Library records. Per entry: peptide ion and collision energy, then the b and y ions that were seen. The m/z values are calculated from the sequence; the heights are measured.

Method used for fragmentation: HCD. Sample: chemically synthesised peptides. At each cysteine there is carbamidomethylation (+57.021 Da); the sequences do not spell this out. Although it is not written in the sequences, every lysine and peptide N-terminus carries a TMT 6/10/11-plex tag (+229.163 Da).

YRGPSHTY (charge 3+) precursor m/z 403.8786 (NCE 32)
182.08 [48] "y1"
275.17 [9] "b2^2"
283.13 [26] "y2"
303.68 [5] "b3^2"
352.21 [9] "b4^2"
393.23 [9] "b1"
395.72 [73] "b5^2"
464.25 [100] "b6^2"
514.78 [8] "b7^2"
549.33 [2] "b2"
661.29 [2] "y6"
790.44 [27] "b5"

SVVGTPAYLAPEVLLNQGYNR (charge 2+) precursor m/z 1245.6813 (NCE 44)
175.12 [14] "y1"
289.16 [3] "y2"
317.20 [100] "b1"
416.27 [74] "b2"
452.23 [3] "y3"
509.25 [8] "y4"
515.34 [36] "b3"
572.36 [44] "b4"
637.31 [5] "y5"
673.41 [25] "b5"
751.35 [5] "y6"
770.46 [1] "b6"
841.50 [15] "b7"
864.43 [5] "y7"
977.52 [4] "y8"
1004.56 [8] "b8"
1076.58 [7] "y9"
1117.65 [3] "b9"
1188.68 [3] "b10"
1302.68 [10] "y11"
1373.72 [5] "y12"
1486.80 [3] "y13"
1649.86 [2] "y14"
1817.95 [3] "y16"

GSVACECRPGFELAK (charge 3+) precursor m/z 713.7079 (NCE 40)
287.19 [36] "b1"
374.22 [74] "b2"
376.28 [100] "y1"
447.31 [77] "y2"
473.29 [80] "b3"
495.79 [5] "y7^2"
544.33 [96] "b4"
560.40 [64] "y3"
573.85 [4] "y8^2"
575.27 [20] "b8^2"
653.86 [34] "y9^2"
689.44 [36] "y4"
704.36 [59] "b5"
718.38 [4] "y10^2"
725.84 [4] "b11^2"
790.36 [17] "b12^2"
798.40 [3] "y11^2"
833.40 [68] "b6"
833.92 [17] "y12^2"
836.51 [20] "y5"
846.91 [6] "b13^2"
882.42 [6] "b14^2"
883.45 [12] "y13^2"
893.53 [25] "y6"
926.97 [4] "y14^2"
990.58 [74] "y7"
1579.72 [5] "b12"

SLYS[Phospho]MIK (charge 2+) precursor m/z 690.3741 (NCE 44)
317.20 [100] "b1"
376.28 [98] "y1"
430.29 [56] "b2"
489.36 [26] "y2"
593.35 [26] "b3"
620.40 [14] "y3"

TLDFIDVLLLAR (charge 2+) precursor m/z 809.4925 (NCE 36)
175.12 [49] "y1"
246.16 [9] "y2"
331.22 [43] "b1"
359.24 [9] "y3"
444.30 [19] "b2"
472.32 [7] "y4"
559.33 [87] "b3"
585.41 [9] "y5"
684.48 [100] "y6"
706.40 [28] "b4"
799.50 [16] "y7"
819.48 [14] "b5"
912.59 [13] "y8"
934.51 [99] "b6"
1033.58 [44] "b7"
1059.66 [69] "y9"
1146.66 [34] "b8"
1174.68 [25] "y10"
1259.74 [17] "b9"
1287.77 [26] "y11"
1372.83 [5] "b10"
1443.87 [8] "b11"

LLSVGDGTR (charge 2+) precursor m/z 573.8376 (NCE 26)
175.12 [11] "y1"
333.19 [100] "y3"
343.25 [18] "b1"
456.34 [11] "b2"
505.24 [3] "y5"
543.37 [6] "b3"
604.30 [2] "y6"
642.44 [8] "b4"
691.34 [9] "y7"
699.46 [4] "b5"
804.42 [18] "y8"
814.49 [85] "b6"
871.51 [5] "b7"
972.56 [7] "b8"

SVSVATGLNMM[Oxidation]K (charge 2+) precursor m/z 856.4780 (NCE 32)
317.20 [59] "b1"
376.28 [61] "y1"
416.27 [77] "b2"
503.30 [92] "b3"
523.31 [15] "y2"
602.37 [100] "b4"
654.35 [18] "y3"
673.41 [87] "b5"
768.39 [29] "y4"
774.46 [65] "b6"
831.48 [34] "b7"
881.48 [12] "y5"
938.50 [37] "y6"
944.56 [37] "b8"
1039.55 [45] "y7"
1058.60 [41] "b9"
1110.58 [66] "y8"
1189.64 [20] "b10"
1209.65 [20] "y9"
1296.69 [38] "y10"
1336.68 [10] "b11"
1395.75 [13] "y11"

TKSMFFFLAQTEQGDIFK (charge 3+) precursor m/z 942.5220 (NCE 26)
376.28 [35] "y1"
468.77 [8] "y6^2"
523.34 [62] "y2"
527.31 [10] "b5^2"
600.85 [14] "b6^2"
636.43 [27] "y3"
647.85 [11] "y9^2"
674.38 [72] "b7^2"
730.92 [100] "b8^2"
751.46 [17] "y4"
766.44 [92] "b9^2"
808.48 [63] "y5"
813.44 [8] "y12^2"
830.47 [96] "b10^2"
880.99 [49] "b11^2"
945.52 [39] "b12^2"
1009.54 [49] "b13^2"
1038.06 [17] "b14^2"
1065.58 [31] "y7"
1095.57 [28] "b15^2"
1152.11 [24] "b16^2"
1166.63 [39] "y8"
1294.68 [17] "y9"
1365.72 [18] "y10"

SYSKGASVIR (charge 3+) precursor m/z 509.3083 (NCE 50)
175.12 [100] "y1"
288.20 [9] "y2"
317.20 [25] "b1"
387.27 [6] "y3"
462.78 [10] "b4^2"
474.30 [5] "y4"
480.27 [14] "b2"
491.29 [26] "b5^2"
523.83 [3] "y8^2"
526.81 [28] "b6^2"
545.34 [5] "y5"
567.30 [10] "b3"
570.33 [24] "b7^2"
602.36 [13] "y6"
605.36 [2] "y9^2"
1052.61 [3] "b6"
1139.65 [2] "b7"

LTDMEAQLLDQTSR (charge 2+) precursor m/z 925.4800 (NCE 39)
175.12 [22] "y1"
262.15 [9] "y2"
343.25 [37] "b1"
363.20 [5] "y3"
444.30 [14] "b2"
491.26 [100] "y4"
559.33 [70] "b3"
606.28 [9] "y5"
690.37 [18] "b4"
719.37 [5] "y6"
819.41 [37] "b5"
832.45 [7] "y7"
890.45 [23] "b6"
960.51 [6] "y8"
1018.51 [37] "b7"
1031.55 [21] "y9"
1131.59 [14] "b8"
1160.59 [7] "y10"
1244.68 [5] "b9"
1291.63 [33] "y11"
1359.70 [14] "b10"
1406.66 [8] "y12"
1507.71 [16] "y13"
1675.84 [3] "b13"

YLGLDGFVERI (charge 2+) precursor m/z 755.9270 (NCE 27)
288.20 [13] "y2"
393.23 [24] "b1"
417.25 [2] "y3"
506.32 [17] "b2"
563.34 [5] "b3"
663.38 [1] "y5"
676.42 [7] "b4"
690.38 [29] "b10^2"
720.40 [100] "y6"
791.45 [89] "b5"
835.43 [5] "y7"
848.47 [6] "b6"
948.51 [2] "y8"
995.54 [11] "b7"
1005.54 [14] "y9"
1094.61 [8] "b8"
1118.62 [14] "y10"
1223.65 [9] "b9"

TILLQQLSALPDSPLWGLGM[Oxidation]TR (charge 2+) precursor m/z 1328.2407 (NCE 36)
175.12 [10] "y1"
276.17 [5] "y2"
331.22 [43] "b1"
444.30 [72] "b2"
480.22 [3] "y4"
557.39 [100] "b3"
650.33 [6] "y6"
670.47 [74] "b4"
798.53 [61] "b5"
836.41 [3] "y7"
926.59 [62] "b6"
1039.67 [44] "b7"
1046.55 [5] "y9"
1126.70 [35] "b8"
1133.58 [29] "y10"
1197.74 [29] "b9"
1310.82 [41] "b10"
1345.66 [22] "y12"
1458.74 [5] "y13"
1522.90 [6] "b12"
1529.78 [2] "y14"
1616.81 [5] "y15"
1729.89 [2] "y16"

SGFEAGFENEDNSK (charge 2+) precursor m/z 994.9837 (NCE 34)
317.20 [26] "b1"
374.22 [18] "b2"
376.28 [38] "y1"
463.31 [30] "y2"
521.29 [29] "b3"
577.35 [100] "y3"
650.33 [73] "b4"
692.38 [24] "y4"
721.37 [35] "b5"
778.39 [25] "b6"
821.42 [14] "y5"
925.46 [18] "b7"
935.46 [23] "y6"
1054.50 [20] "b8"
1064.51 [14] "y7"
1168.55 [7] "b9"
1211.57 [6] "y8"
1268.60 [17] "y9"
1297.59 [7] "b10"
1339.63 [16] "y10"
1412.62 [19] "b11"
1468.68 [4] "y11"
1526.66 [2] "b12"

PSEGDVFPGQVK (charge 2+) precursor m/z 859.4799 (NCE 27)
327.22 [1] "b1"
376.28 [72] "y1"
414.26 [12] "b2"
475.34 [28] "y2"
543.30 [32] "b3"
600.32 [7] "b4"
603.40 [5] "y3"
660.42 [6] "y4"
715.35 [93] "b5"
757.48 [100] "y5"
814.41 [38] "b6"
904.55 [28] "y6"
961.48 [53] "b7"
1003.61 [33] "y7"
1058.54 [1] "b8"
1115.56 [2] "b9"
1118.64 [2] "y8"
1175.66 [8] "y9"
1243.62 [7] "b10"
1304.70 [2] "y10"
1342.68 [7] "b11"
1391.74 [2] "y11"